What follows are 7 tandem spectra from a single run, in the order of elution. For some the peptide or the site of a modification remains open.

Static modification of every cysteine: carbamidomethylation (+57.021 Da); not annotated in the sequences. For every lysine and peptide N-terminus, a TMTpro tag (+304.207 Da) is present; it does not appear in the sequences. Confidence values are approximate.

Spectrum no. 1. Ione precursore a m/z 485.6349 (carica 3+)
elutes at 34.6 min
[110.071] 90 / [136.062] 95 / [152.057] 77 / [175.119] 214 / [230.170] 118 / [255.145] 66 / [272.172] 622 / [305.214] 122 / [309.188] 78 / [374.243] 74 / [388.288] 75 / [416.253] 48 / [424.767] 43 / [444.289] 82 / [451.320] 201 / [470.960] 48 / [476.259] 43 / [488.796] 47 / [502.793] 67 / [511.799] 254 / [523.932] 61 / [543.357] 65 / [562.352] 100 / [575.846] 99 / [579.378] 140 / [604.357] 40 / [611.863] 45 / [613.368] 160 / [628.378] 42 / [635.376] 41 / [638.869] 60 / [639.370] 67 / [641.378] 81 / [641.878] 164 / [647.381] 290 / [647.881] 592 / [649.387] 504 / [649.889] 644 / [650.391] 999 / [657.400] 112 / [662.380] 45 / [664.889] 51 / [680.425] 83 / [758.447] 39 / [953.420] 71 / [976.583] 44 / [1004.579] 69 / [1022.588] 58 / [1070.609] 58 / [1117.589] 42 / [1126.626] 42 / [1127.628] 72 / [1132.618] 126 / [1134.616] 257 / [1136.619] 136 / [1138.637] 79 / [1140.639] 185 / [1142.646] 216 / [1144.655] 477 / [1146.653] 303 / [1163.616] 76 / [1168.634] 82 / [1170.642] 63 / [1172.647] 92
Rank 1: RVNTTQK
Confidence: 0.90
Could also be: -
Cleavages seen: 3 of 6 | Protein's organism: Mus musculus
What each peak is:
ion	m/z
tag ion	305.214
y1+	451.320
b6++	502.793
b2-NH3+	543.357
y2-NH3+	562.352
y2+	579.378
b3-NH3+	657.400
y3+	680.425
b4-NH3+	758.447
a6+	976.583
b6+	1004.579

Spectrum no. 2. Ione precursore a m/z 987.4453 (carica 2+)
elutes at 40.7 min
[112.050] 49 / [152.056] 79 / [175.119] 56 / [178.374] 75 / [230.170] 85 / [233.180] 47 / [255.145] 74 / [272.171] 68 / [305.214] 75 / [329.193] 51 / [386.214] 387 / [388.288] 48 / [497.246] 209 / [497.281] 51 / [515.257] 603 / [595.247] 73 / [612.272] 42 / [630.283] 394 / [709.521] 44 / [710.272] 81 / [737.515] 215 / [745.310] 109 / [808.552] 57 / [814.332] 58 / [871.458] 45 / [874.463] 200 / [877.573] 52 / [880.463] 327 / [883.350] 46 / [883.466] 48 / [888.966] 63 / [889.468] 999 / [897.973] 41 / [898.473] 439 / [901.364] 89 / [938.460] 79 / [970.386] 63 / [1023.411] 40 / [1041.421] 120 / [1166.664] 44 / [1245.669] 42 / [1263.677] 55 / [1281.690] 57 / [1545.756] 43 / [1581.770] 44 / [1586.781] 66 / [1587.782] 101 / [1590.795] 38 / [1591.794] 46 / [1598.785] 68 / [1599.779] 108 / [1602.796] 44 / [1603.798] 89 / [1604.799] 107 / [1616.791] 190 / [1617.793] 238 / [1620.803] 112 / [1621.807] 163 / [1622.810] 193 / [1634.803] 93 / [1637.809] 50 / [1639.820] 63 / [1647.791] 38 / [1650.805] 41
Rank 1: KAS[+79.9663]SS[+79.9663]DDEGGPR
Confidence: 0.85
Could also be: KAS[+79.9663]S[+79.9663]SDDEGGPR, 0.10
The fragments leave the site open.
Cleavages seen: 9 of 11 | Protein's organism: Mus musculus
What each peak is for the first candidate:
ion	m/z
y1+	175.119
y2-NH3+	255.145
y2+	272.171
tag ion	305.214
y3+	329.193
y4+	386.214
y5-H2O+	497.246
y5+	515.257
y6-H2O+	612.272
y6+	630.283
a1+	709.521
b1+	737.515
y7+	745.310
b2+	808.552
y8-H3PO4+	814.332
b3-H3PO4+	877.573
y9-H3PO4+	901.364
prec-H3PO4++	938.460

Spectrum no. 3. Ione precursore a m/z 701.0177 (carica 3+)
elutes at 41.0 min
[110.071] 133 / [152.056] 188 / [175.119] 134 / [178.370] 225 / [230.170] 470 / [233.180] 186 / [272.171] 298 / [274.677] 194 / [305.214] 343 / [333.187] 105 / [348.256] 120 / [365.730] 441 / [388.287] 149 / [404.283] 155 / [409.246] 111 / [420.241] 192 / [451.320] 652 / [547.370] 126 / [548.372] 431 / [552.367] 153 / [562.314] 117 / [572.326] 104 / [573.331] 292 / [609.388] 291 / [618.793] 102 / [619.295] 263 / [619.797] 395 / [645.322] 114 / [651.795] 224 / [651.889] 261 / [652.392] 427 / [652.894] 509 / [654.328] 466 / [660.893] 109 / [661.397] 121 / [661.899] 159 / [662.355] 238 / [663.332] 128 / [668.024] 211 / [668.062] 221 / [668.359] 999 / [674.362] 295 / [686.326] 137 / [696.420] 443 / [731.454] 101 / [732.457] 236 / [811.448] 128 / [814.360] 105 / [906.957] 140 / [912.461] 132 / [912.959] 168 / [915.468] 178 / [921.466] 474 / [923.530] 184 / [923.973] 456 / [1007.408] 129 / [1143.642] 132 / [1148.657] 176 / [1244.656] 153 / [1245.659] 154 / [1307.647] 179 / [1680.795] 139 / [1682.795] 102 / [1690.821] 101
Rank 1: SRLS[+79.9663]SSSSNDSGTK
Confidence: 0.95
Could also be: -
Cleavages seen: 7 of 13 | Protein's organism: Mus musculus
What each peak is:
ion	m/z
b2++	274.677
tag ion	305.214
b4-H3PO4++	365.730
b5-H3PO4++	409.246
y1+	451.320
y2+	552.367
y3+	609.388
b10-H3PO4++	654.328
prec-H3PO4+++	668.359
y4+	696.420
y5+	811.448
b5+	915.468
b10-H3PO4+	1307.647

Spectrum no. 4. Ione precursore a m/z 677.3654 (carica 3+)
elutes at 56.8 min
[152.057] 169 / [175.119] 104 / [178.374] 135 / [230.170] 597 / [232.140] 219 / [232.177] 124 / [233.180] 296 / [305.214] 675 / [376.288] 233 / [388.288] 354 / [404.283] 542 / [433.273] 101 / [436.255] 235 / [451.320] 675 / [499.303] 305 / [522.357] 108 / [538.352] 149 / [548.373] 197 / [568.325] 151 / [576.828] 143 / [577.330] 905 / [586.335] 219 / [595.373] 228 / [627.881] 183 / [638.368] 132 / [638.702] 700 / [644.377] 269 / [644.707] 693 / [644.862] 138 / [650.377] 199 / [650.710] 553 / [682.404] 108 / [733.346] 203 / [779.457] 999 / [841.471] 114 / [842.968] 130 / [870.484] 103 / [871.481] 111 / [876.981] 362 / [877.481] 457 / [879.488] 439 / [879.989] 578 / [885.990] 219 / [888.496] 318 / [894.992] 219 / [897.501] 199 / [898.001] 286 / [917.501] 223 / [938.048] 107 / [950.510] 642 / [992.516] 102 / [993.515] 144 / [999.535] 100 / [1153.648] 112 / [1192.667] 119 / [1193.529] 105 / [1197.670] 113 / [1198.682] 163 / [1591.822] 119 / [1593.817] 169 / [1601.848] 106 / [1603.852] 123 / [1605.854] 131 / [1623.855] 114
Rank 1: MKESS[+79.9663]PSGSK
Confidence: 0.75
Could also be: MKES[+79.9663]SPSGSK, 0.25
The fragments leave the site open.
Protein's organism: Mus musculus
What each peak is for the first candidate:
ion	m/z
tag ion	305.214
b1+	436.255
y1+	451.320
b3++	499.303
y2+	538.352
b5-H3PO4++	577.330
y3+	595.373
prec-H3PO4+++	644.707
y4+	682.404
y5+	779.457
b5-H3PO4+	1153.648

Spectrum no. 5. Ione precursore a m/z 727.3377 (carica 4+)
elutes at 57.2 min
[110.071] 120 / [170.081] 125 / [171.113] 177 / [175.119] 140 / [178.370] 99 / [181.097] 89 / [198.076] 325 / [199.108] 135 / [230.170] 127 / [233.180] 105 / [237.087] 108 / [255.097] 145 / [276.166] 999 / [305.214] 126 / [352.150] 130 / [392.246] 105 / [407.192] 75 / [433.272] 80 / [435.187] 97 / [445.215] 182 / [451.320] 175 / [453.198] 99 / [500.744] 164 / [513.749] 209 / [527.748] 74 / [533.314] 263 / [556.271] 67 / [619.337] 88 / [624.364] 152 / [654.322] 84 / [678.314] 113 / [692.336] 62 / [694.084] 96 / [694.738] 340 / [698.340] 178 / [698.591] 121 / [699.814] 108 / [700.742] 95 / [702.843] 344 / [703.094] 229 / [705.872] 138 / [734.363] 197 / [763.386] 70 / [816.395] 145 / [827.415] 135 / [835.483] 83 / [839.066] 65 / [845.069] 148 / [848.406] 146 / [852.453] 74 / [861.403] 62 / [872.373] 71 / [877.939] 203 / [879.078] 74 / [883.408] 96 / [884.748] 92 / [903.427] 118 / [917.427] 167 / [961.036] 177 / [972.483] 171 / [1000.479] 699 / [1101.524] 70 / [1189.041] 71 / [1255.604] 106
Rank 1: QGEDNS[+79.9663]HTQDTEDLEKDTR
Confidence: 0.99
Could also be: -
Cleavages seen: 11 of 18 | Protein's organism: Mus musculus
What each peak is:
ion	m/z
immonium H	110.071
y1+	175.119
y2+	276.166
tag ion	305.214
b1+	433.272
b7-H3PO4++	527.748
y6++	533.314
b3+	619.337
b10-H3PO4++	699.814
prec-H3PO4++++	702.843
prec-H3PO4++++ iso1	703.094
y9++	705.872
b4+	734.363
y10++	763.386
y11++	827.415
b5+	848.406
b13-H3PO4++	872.373
y12++	877.939
b6-H3PO4+	917.427

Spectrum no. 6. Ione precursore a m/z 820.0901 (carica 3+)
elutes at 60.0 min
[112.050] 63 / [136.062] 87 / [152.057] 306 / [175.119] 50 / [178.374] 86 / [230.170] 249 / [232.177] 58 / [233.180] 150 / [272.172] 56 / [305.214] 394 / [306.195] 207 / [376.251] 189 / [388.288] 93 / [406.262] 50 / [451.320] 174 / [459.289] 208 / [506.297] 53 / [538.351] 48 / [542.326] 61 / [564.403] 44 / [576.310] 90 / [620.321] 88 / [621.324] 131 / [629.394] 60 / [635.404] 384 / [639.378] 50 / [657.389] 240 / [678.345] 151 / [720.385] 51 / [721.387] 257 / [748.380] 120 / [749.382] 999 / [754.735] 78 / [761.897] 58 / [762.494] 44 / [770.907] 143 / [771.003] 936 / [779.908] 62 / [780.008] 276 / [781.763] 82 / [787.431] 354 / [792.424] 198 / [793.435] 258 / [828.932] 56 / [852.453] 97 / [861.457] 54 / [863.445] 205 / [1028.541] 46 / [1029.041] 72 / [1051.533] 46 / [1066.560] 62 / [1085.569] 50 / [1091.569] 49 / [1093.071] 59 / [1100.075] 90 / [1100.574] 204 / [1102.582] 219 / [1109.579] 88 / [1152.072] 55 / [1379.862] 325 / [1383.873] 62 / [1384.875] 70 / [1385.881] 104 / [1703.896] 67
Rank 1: PGPTPSGTNVGSSGRS[+79.9663]PSK
Confidence: 0.80
Could also be: PGPTPS[+79.9663]GTNVGSSGRSPSK, 0.05
The fragments leave the site open.
Protein's organism: Mus musculus
What each peak is for the first candidate:
ion	m/z
tag ion	305.214
y1+	451.320
b2+	459.289
y2+	538.351
a4+	629.394
y3+	635.404
b4-H2O+	639.378
b4+	657.389
prec-H3PO4+++	787.431
b15++	828.932
y15-H3PO4++	852.453
b16-H3PO4++	863.445
y15-H3PO4+	1703.896

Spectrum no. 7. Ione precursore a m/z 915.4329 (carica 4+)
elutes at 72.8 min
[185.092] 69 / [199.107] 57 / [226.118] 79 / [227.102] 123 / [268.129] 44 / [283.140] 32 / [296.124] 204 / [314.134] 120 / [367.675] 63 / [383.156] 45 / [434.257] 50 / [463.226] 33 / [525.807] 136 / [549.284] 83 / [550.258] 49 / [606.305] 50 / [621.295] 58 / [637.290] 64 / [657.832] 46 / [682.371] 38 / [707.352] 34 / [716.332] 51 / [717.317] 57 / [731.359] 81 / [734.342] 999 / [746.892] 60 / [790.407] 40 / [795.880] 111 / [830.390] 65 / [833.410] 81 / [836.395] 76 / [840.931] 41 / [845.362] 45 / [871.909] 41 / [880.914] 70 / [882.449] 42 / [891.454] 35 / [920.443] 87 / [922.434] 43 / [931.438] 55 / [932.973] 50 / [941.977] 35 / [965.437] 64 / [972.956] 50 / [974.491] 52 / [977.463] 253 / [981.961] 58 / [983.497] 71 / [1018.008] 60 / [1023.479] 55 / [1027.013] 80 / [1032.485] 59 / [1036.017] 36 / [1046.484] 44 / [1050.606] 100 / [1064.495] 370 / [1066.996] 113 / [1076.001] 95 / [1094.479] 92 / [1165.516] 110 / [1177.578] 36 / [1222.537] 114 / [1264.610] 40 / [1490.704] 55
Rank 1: EDKS[+79.9663]PSEESTTTTSPESISGSVPSSGSSGR
Confidence: 0.98
Could also be: -
Cleavages seen: 15 of 29 | Protein's organism: Mus musculus
What each peak is:
ion	m/z
internal-PS	185.092
internal-PE-CO	199.107
internal-PE	227.102
internal-PSE-H2O	296.124
internal-PSE	314.134
y8++	367.675
b1+	434.257
y5+	463.226
b4-H3PO4++	525.807
b2+	549.284
y6+	550.258
y7+	637.290
b6-H2O++	657.832
b7-H3PO4++	682.371
y8-H2O+	716.332
y8-NH3+	717.317
b7++	731.359
y8+	734.342
b8-H3PO4++	746.892
b9-H3PO4++	790.407
b8++	795.880
b9-H2O++	830.390
y9+	833.410
b10-H3PO4++	840.931
b10-H2O++	880.914
b11-H3PO4++	891.454
y10+	920.443
b11-H2O++	931.438
b12-H3PO4++	941.977
y11+	977.463
b12-H2O++	981.961
b13-H2O++	1032.485
b14-H3PO4++	1036.017
y12-H2O+	1046.484
b4-H3PO4+	1050.606
y12+	1064.495
b14-H2O++	1076.001
y13+	1177.578
y14+	1264.610
y16+	1490.704

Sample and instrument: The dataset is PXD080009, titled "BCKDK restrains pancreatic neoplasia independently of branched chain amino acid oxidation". Sample organism: Mus musculus. Recorded for this sample: material: pancreas tissue; extract: phosphopeptide enrichment (Fe-NTA). Digest: trypsin. MS instrument: Orbitrap Fusion Lumos | fragmentation: HCD.